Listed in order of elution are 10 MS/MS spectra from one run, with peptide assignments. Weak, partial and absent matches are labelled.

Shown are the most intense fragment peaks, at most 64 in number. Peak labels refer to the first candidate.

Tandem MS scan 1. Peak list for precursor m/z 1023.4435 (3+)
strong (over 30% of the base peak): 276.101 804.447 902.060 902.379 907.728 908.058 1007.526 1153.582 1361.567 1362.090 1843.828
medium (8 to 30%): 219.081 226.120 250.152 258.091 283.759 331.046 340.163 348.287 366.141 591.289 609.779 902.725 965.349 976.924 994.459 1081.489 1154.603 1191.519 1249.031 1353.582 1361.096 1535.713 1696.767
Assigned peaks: y10+ 994.459, y11+ 1081.489, y12++ 609.779, y24++ 1191.519, y25++ 1249.031, y27++ 1361.567, b2+ 219.081, b3+ 276.101, b3-H2O+ 258.091, int. GAP 226.120
Proposed peptides: {"MSGAPQN(+0.98)GNMQAESSSNASHSGSTSSQSGQR": 0.50, "MSGAPQNGNMQAESSSNASHSGSTSSQSGQR with an M+1 precursor": 0.25, "MSGAPQNGNMQAESSSN(+0.98)ASHSGSTSSQSGQR": 0.10}

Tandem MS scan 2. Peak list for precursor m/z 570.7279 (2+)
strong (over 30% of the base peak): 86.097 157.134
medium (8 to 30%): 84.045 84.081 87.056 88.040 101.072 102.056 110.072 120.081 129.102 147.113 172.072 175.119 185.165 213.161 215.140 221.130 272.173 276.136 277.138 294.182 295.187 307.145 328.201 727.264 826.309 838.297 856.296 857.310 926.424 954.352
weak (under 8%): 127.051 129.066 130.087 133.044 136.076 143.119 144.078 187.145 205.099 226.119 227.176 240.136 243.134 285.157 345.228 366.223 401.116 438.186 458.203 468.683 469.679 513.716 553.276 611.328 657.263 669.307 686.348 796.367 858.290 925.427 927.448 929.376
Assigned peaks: y1+ 147.113, y2+ 307.145, y3+ 438.186, y5+ 727.264, y6+ 856.296, y8++ 513.716, b2+ 172.072, b3+ 285.157, y1-H2O+ 129.102, y1-NH3+ 130.087, y6-H2O+ 838.297, a1+ 87.056, a2+ 144.078, imm E-H2O 84.045, imm K-NH3 84.081, imm L/I 86.097, imm E 102.056, imm C(cam) 133.044
Proposed peptides: {"NGIEC(+57.02)EMC(+57.02)K": 0.99}

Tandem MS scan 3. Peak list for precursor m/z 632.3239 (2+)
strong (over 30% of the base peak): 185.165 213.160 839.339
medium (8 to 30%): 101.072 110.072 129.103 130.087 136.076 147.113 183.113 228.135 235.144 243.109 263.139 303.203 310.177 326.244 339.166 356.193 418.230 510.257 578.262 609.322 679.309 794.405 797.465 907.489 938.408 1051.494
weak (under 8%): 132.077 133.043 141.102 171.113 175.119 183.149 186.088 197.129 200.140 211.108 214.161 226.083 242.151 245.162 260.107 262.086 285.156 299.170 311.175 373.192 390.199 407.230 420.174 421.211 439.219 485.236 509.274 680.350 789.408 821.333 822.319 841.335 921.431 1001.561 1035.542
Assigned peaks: y1+ 147.113, y3+ 303.203, y4+ 418.230, y5+ 578.262, y6+ 679.309, y7+ 839.339, y7++ 420.174, y8+ 938.408, y9+ 1051.494, b2+ 213.160, b3+ 326.244, y1-H2O+ 129.103, y1-NH3+ 130.087, y7-H2O+ 821.333, y7-NH3+ 822.319, a2+ 185.165, int. VC(+57.02) 260.107, int. C(+57.02)T 262.086, int. IVC(+57.02) 373.192, imm C(cam) 133.043
Proposed peptides: {"LVIVC(+57.02)TC(+57.02)N(+0.98)GVK": 0.99}

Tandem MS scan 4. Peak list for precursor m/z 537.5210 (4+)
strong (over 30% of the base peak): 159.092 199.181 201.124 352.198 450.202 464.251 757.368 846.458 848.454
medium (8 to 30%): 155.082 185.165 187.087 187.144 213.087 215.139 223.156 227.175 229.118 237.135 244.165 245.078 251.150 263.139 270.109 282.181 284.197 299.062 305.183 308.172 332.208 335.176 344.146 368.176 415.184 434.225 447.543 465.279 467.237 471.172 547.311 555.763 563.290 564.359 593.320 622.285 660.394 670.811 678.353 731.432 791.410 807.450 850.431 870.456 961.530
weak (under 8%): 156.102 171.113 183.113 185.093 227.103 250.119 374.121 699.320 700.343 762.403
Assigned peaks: y3+ 335.176, y4+ 450.202, y5+ 563.290, y6+ 700.343, y7+ 757.368, y8+ 870.456, y11++ 622.285, y12++ 670.811, y12+++ 447.543, y13++ 699.320, b2+ 215.139, b3+ 352.198, b4+ 465.279, b7+ 807.450, y10-H2O++ 555.763, a2+ 187.144, int. GPD 270.109, int. IGH 308.172, int. DEE 374.121, int. PDEE 471.172, imm W 159.092
Proposed peptides: {"TIHIVWGPDEEIGHIN(+0.98)GMK": 0.98}

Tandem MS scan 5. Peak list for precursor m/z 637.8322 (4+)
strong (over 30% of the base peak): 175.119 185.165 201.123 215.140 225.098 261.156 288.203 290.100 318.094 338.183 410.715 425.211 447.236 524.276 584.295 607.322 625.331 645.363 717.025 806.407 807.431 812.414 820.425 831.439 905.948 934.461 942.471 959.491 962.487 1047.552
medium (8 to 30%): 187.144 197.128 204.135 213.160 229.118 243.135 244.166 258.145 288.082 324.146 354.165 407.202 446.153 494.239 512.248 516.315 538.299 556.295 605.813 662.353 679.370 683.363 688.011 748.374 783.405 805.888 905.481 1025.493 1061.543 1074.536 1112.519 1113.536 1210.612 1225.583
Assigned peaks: y2+ 204.135, y3+ 261.156, y4+ 447.236, y5+ 584.295, y6+ 683.363, y7+ 820.425, y7++ 410.715, y8+ 934.461, y9+ 1047.552, y9++ 524.276, y10+ 1210.612, y10++ 605.813, y11++ 662.353, y13++ 748.374, y14++ 805.888, y16++ 905.948, y17++ 962.487, y19++ 1074.536, y21+++ 783.405, y22+++ 812.414, b2+ 201.123, b6+ 625.331, b6-H2O+ 607.322, b8-H2O+ 807.431, int. SH 225.098, int. ID 229.118, int. DGD 288.082, int. HW 324.146, int. ISH 338.183
Proposed peptides: {"LSSISHLSIDGDLYLNHVHWGGK": 0.99}

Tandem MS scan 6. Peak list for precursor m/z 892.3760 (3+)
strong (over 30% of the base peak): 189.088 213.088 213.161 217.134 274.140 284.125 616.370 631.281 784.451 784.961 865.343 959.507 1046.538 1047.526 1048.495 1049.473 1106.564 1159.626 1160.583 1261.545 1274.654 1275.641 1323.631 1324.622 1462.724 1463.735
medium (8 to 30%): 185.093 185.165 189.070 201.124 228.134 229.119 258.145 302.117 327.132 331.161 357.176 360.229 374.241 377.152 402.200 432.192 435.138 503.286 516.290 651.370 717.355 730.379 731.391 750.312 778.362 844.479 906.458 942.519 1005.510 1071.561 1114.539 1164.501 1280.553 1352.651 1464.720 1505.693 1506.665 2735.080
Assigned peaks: y6+ 750.312, y7+ 865.343, y9+ 1049.473, y10+ 1164.501, y11+ 1261.545, y11++ 631.281, y13+ 1505.693, y21++ 1280.553, y2-H2O+ 258.145
Proposed peptides: {"NSTC(+57.02)YQNWDPFPDAIDEETDEK with an M+1 precursor": 0.85}

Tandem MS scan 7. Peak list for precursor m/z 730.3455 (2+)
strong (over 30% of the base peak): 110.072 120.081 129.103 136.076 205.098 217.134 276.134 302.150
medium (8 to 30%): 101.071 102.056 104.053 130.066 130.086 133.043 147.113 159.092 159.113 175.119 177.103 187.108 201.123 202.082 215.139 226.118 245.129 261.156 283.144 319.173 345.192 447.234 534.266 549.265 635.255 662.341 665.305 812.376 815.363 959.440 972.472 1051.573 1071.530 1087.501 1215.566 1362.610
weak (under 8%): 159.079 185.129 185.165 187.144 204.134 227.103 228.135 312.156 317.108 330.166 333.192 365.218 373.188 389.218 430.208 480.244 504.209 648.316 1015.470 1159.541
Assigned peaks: y1+ 147.113, y2+ 261.156, y3+ 447.234, y4+ 534.266, y5+ 665.305, y6+ 812.376, y7+ 959.440, y9+ 1087.501, y11+ 1215.566, y12+ 1362.610, b2+ 245.129, b3+ 302.150, b4+ 373.188, b5+ 430.208, b7+ 648.316, y1-H2O+ 129.103, y1-NH3+ 130.086, a2+ 217.134, a4+ 345.192, int. FG-CO 177.103, int. FG 205.098, int. FGA 276.134, imm M 104.053, imm F 120.081, imm W 159.092
Proposed peptides: {"PFGAGAFFMSWNK": 0.99}

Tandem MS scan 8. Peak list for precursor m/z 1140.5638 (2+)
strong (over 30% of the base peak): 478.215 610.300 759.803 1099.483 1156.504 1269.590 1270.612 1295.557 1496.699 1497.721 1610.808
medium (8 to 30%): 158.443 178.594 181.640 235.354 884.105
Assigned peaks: y5+ 610.300, y9+ 1099.483, y10+ 1156.504, y11+ 1269.590
Proposed peptides: {"FGGNFFINLLGTWSDNTGYR with an M+1 precursor": 0.65, "FGGNFFIN(+0.98)LLGTWSDNTGYR": 0.20}

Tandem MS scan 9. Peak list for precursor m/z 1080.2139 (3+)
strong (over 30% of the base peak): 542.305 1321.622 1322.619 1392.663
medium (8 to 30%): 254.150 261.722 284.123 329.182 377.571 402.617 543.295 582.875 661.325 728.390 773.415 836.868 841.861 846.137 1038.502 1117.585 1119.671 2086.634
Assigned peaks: y6+ 542.305, y7+ 728.390, y9+ 1038.502, y12+ 1321.622, y12++ 661.325, y13+ 1392.663, b3-H2O+ 254.150, int. PGE 284.123, int. SLGA 329.182, y12+ isotope 1322.619
Proposed peptides: {"AISLGASAVMMGGLLAATTEAPGEYFWGPGGVR with an M+1 precursor": 0.60}

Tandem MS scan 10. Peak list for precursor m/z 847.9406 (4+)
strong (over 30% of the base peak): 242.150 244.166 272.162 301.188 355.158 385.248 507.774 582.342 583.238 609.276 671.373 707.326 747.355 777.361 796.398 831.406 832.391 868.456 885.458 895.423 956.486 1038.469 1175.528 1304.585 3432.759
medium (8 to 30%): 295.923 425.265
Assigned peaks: y2+ 244.166, y3+ 301.188, y6+ 671.373, y7+ 831.406, y10+ 1175.528, y12-H2O++ 707.326, b9-H2O+ 885.458, b10-H2O+ 956.486, int. SLA 272.162, int. SLAL 385.248
Proposed peptides: {"TVLQMSAATALANWSLALLQQSEQC(+57.02)EQLGPK with an M+2 precursor": 0.45, "TVLQMSAATALANWSLALLQQ(+0.98)SEQC(+57.02)EQLGPK with an M+1 precursor": 0.10}

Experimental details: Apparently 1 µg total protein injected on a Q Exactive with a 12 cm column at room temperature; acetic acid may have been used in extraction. The sample was digested using trypsin. Spectra were acquired by HCD fragmentation.